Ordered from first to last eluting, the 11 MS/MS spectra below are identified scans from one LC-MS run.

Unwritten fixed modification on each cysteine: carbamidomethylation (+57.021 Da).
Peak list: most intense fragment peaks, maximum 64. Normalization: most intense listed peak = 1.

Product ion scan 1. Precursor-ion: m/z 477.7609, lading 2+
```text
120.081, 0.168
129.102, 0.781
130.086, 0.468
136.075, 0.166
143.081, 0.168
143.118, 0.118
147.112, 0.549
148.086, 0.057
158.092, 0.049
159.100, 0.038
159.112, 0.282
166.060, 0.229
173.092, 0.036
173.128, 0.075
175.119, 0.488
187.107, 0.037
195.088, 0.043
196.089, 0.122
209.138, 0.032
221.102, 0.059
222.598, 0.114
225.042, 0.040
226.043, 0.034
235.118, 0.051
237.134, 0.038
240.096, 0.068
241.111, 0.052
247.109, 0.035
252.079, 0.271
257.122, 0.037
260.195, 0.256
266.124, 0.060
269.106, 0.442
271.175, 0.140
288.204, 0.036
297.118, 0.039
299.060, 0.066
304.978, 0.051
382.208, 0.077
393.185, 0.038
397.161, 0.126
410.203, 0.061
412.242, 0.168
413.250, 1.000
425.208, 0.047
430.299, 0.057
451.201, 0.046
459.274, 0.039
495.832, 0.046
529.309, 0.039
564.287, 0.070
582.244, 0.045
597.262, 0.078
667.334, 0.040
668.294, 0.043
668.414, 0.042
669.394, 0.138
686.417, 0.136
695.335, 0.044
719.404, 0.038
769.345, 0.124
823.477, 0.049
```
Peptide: MHQQGILK, 0.99
Modifications: none; Mass error: -4.6 ppm; Organism: Mus musculus; Residues whose order the peaks leave open: none
Fragment ions: 147.11: y1, 260.20: y2, 430.30: y4, 686.42: y6, 823.48: y7, 412.24: y7 2+, 269.11: b2, 397.16: b3, 582.24: b5, 695.34: b6, 129.10: y1-H2O, 130.09: y1-NH3, 669.39: y6-NH3, 241.11: a2, 667.33: a6, 451.20: int. HQQG

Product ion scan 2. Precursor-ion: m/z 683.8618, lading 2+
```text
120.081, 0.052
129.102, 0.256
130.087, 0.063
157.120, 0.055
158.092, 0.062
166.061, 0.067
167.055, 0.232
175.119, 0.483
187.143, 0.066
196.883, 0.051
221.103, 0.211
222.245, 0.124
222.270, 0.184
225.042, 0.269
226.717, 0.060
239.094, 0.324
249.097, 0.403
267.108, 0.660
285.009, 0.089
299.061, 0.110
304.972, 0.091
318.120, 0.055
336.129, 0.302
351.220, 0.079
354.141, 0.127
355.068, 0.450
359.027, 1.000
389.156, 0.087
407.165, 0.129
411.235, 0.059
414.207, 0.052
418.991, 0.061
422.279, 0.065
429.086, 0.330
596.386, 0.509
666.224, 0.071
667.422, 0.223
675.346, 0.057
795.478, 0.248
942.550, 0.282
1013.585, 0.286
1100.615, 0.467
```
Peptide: EHSAFQAPPVKR, 0.99
Modifications: none; Mass error: -4.6 ppm; Organism: Mus musculus; Residues whose order the peaks leave open: E1-H2, P8-K11
Fragment ions: 175.12: y1, 596.39: y5, 667.42: y6, 795.48: y7, 942.55: y8, 1013.59: y9, 1100.62: y10, 267.11: b2, 354.14: b3, 158.09: y1-NH3, 249.10: b2-H2O, 336.13: b3-H2O, 407.17: b4-H2O, 675.35: parent-NH3 2+, 120.08: immonium F

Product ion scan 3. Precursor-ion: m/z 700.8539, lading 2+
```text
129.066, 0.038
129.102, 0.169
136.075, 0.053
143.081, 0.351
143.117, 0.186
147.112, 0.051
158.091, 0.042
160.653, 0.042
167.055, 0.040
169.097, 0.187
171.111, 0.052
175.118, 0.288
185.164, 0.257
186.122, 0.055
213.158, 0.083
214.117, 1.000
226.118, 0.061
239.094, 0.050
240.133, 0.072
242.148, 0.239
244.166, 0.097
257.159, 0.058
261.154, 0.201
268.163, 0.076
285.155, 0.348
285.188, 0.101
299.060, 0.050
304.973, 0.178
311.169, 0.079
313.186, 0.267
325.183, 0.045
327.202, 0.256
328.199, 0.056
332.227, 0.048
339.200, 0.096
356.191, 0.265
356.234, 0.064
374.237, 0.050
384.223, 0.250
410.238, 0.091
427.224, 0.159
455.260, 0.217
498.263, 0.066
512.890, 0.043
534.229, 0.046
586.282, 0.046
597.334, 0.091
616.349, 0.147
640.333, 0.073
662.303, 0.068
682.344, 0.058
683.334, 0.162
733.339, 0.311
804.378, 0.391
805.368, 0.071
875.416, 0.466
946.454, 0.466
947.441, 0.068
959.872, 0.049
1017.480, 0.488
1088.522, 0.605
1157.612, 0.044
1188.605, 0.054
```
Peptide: AAAVAAAAAAQCQAR, 0.99
Modifications: only the fixed ones; Mass error: -4.1 ppm; Organism: Mus musculus; Residues whose order the peaks leave open: Q11-A14
Fragment ions: 175.12: y1, 662.30: y5, 733.34: y6, 804.38: y7, 875.42: y8, 946.45: y9, 1017.48: y10, 1088.52: y11, 143.08: b2, 214.12: b3, 313.19: b4, 384.22: b5, 455.26: b6, 597.33: b8, 158.09: y1-NH3, 186.12: a3, 143.12: int. AV-CO, 171.11: int. AV, 242.15: int. AAV, 285.16: int. AAAA

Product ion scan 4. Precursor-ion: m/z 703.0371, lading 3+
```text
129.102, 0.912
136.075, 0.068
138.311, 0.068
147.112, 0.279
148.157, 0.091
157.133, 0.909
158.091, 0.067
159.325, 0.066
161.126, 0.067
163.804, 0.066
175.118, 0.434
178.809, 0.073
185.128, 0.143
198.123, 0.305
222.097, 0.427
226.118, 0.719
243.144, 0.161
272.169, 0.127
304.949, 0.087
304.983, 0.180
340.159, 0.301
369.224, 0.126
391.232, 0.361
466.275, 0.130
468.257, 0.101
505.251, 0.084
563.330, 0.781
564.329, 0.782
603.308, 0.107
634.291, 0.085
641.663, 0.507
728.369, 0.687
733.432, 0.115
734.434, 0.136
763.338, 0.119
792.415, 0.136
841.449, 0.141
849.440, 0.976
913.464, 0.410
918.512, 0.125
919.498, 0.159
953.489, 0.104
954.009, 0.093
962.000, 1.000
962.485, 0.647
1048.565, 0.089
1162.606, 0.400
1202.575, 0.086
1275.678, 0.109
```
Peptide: ALPQNKPRPLTQEEMAQR, 0.99
Modifications: none; Mass error: -5.2 ppm; Organism: Mus musculus; Residues whose order the peaks leave open: A1-L2, P7-R8, P9-Q12, M15-Q17
Fragment ions: 175.12: y1, 505.25: y4, 634.29: y5, 763.34: y6, 1202.58: y10, 728.37: y12 2+, 792.42: y13 2+, 849.44: y14 2+, 913.46: y15 2+, 962.00: y16 2+, 641.66: y16 3+, 185.13: b2, 158.09: y1-NH3, 953.49: y16-NH3 2+, 157.13: a2, 340.16: int. PQN, 468.26: int. PQNK
Apparently also in the isolation window: KLNEGQGLPPPPR, 2+, precursor 701.89. Ions: 272.17: y2, 369.22: y3, 466.28: y4, 563.33: y5, 733.43: y7, 918.51: y9

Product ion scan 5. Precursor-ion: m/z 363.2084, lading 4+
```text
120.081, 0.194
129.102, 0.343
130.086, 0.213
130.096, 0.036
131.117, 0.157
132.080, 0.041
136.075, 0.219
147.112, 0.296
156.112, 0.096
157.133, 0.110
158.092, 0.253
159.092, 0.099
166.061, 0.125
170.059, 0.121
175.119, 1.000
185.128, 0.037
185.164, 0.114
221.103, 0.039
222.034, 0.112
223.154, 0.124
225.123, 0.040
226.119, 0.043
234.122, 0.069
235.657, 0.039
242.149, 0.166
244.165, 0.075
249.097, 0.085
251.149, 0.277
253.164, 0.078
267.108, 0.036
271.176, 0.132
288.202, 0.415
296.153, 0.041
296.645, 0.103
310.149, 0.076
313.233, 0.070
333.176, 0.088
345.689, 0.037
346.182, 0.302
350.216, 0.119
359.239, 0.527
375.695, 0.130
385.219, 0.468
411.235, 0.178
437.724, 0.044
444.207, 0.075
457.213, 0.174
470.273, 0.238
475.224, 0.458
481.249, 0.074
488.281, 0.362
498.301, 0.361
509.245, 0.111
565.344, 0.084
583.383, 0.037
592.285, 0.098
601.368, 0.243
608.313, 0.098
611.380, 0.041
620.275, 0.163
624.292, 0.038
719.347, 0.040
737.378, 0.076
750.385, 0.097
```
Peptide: LQNKEHVIEALR, 0.99
Modifications: none; Mass error: -3.8 ppm; Residues whose order the peaks leave open: L1-Q2, N3-H6
Fragment ions: 175.12: y1, 288.20: y2, 359.24: y3, 488.28: y4, 601.37: y5, 242.15: b2, 750.39: b6, 375.70: b6 2+, 158.09: y1-NH3, 271.18: y2-NH3, 470.27: y4-H2O, 225.12: b2-NH3, 350.22: int. HVI, 509.25: int. NKEH

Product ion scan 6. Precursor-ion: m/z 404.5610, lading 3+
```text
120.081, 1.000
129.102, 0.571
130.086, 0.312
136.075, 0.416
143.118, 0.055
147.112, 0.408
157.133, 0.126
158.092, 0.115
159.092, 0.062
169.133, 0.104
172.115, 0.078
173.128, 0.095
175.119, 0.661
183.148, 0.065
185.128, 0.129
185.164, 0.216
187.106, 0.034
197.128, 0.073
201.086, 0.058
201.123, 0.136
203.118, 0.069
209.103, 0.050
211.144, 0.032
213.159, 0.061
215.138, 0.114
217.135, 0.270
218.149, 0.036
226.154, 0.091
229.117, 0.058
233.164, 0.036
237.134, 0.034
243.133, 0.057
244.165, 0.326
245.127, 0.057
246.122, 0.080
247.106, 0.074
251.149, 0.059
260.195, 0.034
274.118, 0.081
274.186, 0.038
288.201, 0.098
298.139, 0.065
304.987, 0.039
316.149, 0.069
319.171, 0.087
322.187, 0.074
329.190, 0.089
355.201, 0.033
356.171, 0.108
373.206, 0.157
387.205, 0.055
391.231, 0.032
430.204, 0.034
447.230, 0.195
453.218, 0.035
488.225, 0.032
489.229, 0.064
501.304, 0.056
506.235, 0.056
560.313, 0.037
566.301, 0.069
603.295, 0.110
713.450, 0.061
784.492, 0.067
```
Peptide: LAEIGAPIQGSR, 0.99
Modifications: none; Mass error: -4.8 ppm; Organism: Mus musculus; Residues whose order the peaks leave open: L1-A2, E3-A6, G10-S11
Fragment ions: 175.12: y1, 319.17: y3, 447.23: y4, 560.31: y5, 329.19: y6 2+, 185.13: b2, 158.09: y1-NH3, 245.13: y2-NH3, 430.20: y4-NH3, 157.13: a2

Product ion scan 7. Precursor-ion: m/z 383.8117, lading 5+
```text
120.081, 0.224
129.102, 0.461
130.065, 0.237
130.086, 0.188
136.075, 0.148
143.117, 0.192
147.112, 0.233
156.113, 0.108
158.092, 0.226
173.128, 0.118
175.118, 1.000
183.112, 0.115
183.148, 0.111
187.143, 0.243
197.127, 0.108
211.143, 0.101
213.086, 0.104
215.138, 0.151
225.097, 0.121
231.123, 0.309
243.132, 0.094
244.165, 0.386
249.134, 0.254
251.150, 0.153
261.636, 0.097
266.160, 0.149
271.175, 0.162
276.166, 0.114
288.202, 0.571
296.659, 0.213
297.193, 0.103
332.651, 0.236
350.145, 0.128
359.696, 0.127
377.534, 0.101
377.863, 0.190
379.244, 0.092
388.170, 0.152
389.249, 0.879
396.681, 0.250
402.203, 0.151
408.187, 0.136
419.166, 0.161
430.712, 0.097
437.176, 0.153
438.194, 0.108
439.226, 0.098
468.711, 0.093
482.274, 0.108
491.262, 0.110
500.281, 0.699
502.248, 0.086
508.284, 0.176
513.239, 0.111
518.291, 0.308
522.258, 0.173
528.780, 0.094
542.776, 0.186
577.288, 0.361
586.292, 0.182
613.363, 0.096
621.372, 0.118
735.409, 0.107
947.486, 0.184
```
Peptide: KHLEINPDHSIIETLR, 0.99
Modifications: none; Mass error: -5.3 ppm; Organism: Mus musculus; Residues whose order the peaks leave open: K1-H2, P7-D8
Fragment ions: 175.12: y1, 288.20: y2, 389.25: y3, 518.29: y4, 266.16: b2, 379.24: b3, 508.28: b4, 621.37: b5, 735.41: b6, 947.49: b8, 542.78: b9 2+, 586.29: b10 2+, 158.09: y1-NH3, 271.18: y2-NH3, 500.28: y4-H2O, 613.36: y5-H2O, 249.13: b2-NH3, 491.26: b4-NH3, 359.70: b6-NH3 2+, 577.29: b10-H2O 2+, 187.14: int. TL-CO, 197.13: int. TL-H2O, 213.09: int. PD, 215.14: int. TL, 225.10: int. HS, 243.13: int. LE, 251.15: int. HL, 350.15: int. PDH, 437.18: int. PDHS

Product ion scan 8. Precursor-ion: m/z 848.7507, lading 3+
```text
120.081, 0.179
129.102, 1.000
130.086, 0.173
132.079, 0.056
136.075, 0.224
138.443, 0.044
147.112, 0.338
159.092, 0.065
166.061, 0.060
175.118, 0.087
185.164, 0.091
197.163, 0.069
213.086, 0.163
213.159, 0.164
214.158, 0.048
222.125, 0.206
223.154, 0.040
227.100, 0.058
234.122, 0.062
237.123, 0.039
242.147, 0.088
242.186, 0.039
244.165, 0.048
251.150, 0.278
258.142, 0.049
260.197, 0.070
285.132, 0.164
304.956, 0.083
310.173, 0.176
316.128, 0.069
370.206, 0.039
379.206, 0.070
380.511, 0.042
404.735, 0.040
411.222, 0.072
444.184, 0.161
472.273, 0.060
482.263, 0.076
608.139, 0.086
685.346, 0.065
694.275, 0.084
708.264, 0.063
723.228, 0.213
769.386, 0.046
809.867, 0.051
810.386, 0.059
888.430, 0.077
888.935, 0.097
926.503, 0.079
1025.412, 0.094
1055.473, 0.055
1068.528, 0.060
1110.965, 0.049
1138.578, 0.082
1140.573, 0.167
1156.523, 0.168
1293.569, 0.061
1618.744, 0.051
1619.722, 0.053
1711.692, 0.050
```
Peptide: KIWEQIQPDLHTNAECVATYK, 0.99
Modifications: only the fixed ones; Mass error: -6.9 ppm; Organism: Mus musculus; Residues whose order the peaks leave open: K1-I2, W3-Q7, P8-D9, N13-V17
Fragment ions: 147.11: y1, 310.17: y2, 411.22: y3, 482.26: y4, 1055.47: y9, 1156.52: y10, 1293.57: y11, 1618.74: y14, 809.87: y14 2+, 242.19: b2, 926.50: b7, 1138.58: b9, 129.10: y1-H2O, 130.09: y1-NH3, 370.21: int. QIQ, 444.18: int. WEQ, 136.08: immonium Y, 159.09: immonium W

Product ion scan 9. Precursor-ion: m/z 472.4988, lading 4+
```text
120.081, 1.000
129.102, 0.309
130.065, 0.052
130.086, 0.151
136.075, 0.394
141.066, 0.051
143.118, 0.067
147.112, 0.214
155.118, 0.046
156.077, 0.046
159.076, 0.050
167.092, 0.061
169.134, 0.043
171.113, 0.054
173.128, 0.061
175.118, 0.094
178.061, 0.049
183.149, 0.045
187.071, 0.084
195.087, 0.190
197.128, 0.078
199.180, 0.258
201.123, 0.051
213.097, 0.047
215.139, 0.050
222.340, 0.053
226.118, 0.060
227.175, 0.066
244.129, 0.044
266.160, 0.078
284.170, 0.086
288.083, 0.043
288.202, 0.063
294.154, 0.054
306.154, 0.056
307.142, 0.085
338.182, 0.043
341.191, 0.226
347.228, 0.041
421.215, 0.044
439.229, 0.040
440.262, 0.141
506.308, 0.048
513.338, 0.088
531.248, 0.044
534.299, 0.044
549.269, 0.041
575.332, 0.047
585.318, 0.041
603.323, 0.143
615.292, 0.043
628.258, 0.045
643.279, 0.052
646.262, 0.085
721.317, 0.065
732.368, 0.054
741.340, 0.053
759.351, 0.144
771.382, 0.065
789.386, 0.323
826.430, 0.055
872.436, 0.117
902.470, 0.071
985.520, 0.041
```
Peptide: LLDKDTGELLGEYVGHK, 0.99
Modifications: none; Mass error: -6.6 ppm; Organism: Mus musculus; Residues whose order the peaks leave open: D3-D5, T6-E8
Fragment ions: 147.11: y1, 284.17: y2, 341.19: y3, 440.26: y4, 603.32: y5, 732.37: y6, 789.39: y7, 902.47: y8, 227.18: b2, 585.32: b5, 872.44: b8, 985.52: b9, 129.10: y1-H2O, 130.09: y1-NH3, 266.16: y2-H2O, 771.38: y7-H2O, 199.18: a2, 294.15: int. VGH, 136.08: immonium Y

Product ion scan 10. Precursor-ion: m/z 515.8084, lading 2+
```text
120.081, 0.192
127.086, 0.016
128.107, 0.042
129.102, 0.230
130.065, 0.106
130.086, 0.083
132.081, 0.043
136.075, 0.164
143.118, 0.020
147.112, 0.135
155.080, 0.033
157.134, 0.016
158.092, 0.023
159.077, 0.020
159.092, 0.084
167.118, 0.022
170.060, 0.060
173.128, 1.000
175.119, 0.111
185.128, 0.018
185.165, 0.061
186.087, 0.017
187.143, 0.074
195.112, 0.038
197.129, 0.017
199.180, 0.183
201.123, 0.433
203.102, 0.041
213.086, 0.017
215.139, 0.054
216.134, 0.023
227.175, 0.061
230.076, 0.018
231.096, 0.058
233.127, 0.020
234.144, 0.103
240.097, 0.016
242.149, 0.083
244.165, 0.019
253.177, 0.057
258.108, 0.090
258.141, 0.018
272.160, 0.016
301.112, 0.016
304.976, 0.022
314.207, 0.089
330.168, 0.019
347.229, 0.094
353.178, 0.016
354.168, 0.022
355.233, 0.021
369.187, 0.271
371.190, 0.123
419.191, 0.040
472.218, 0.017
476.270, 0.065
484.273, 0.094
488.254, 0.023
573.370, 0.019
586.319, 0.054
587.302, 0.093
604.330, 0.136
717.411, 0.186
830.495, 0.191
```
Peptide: SLLIQELSK, 0.99
Modifications: none; Mass error: -4.6 ppm; Organism: Mus musculus; Residues whose order the peaks leave open: S1-L2
Fragment ions: 147.11: y1, 234.14: y2, 347.23: y3, 476.27: y4, 604.33: y5, 717.41: y6, 830.50: y7, 201.12: b2, 314.21: b3, 129.10: y1-H2O, 130.09: y1-NH3, 216.13: y2-H2O, 586.32: y5-H2O, 587.30: y5-NH3, 173.13: a2, 199.18: int. LL-CO, 227.18: int. LL, 240.10: int. QE-H2O, 242.15: int. IQ, 258.11: int. QE, 330.17: int. ELS, 353.18: int. IQE-H2O, 355.23: int. LIQ, 371.19: int. IQE, 484.27: int. LIQE

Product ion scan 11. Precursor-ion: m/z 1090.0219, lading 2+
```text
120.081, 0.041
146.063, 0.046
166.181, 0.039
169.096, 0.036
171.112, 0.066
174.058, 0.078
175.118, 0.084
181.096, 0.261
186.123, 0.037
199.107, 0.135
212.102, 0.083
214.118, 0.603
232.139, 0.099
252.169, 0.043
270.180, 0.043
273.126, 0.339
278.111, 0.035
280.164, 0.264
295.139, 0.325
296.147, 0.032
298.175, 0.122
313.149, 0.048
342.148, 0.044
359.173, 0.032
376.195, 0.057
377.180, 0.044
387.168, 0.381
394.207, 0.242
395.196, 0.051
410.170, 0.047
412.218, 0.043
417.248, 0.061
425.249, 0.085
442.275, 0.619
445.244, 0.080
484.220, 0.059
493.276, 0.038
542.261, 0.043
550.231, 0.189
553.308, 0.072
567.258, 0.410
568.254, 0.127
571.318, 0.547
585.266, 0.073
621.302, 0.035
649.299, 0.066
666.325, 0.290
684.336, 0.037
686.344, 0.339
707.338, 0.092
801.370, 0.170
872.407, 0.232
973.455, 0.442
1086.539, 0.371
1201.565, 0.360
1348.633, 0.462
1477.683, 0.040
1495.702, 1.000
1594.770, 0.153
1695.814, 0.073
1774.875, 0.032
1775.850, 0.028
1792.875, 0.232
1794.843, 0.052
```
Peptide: (+42.01)-MVNPTVFFDITADDEPLGR, 0.99
Modifications: acetylation on the N-terminus; Mass error: -0.5 ppm; Organism: Mus musculus; Residues whose order the peaks leave open: P16-L17
Fragment ions: 175.12: y1, 232.14: y2, 442.28: y4, 571.32: y5, 686.34: y6, 801.37: y7, 872.41: y8, 973.46: y9, 1086.54: y10, 1201.57: y11, 1348.63: y12, 1495.70: y13, 1594.77: y14, 1695.81: y15, 1792.88: y16, 174.06: b1, 273.13: b2, 387.17: b3, 484.22: b4, 585.27: b5, 684.34: b6, 425.25: y4-NH3, 553.31: y5-H2O, 1477.68: y13-H2O, 1775.85: y16-NH3, 567.26: b5-H2O, 666.33: b6-H2O, 146.06: a1, 359.17: a3, 171.11: int. LG, 181.10: int. PT-H2O, 186.12: int. VN-CO, 199.11: int. PT, 212.10: int. NP, 214.12: int. VN, 280.16: int. PTV-H2O, 295.14: int. NPT-H2O, 298.18: int. PTV, 313.15: int. NPT, 410.17: int. FFD, 412.22: int. VNPT, 445.24: int. PTVF, 707.34: int. PTVFFD, 120.08: immonium F

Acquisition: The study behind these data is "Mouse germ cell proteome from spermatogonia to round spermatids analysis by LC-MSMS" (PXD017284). The specimen is from Mus musculus. Proteomic profiling of mouse male germ cells isolated at nine sub-stages of spermatogenesis, from spermatogonia through meiosis to round spermatids. Each sample's peptides were split into five high-pH fractions and each fraction was analysed three times. Sample details: material: male germ cells; fraction: fraction 3. Enzymatic digestion was performed using trypsin. These are HCD spectra acquired on Q Exactive HF.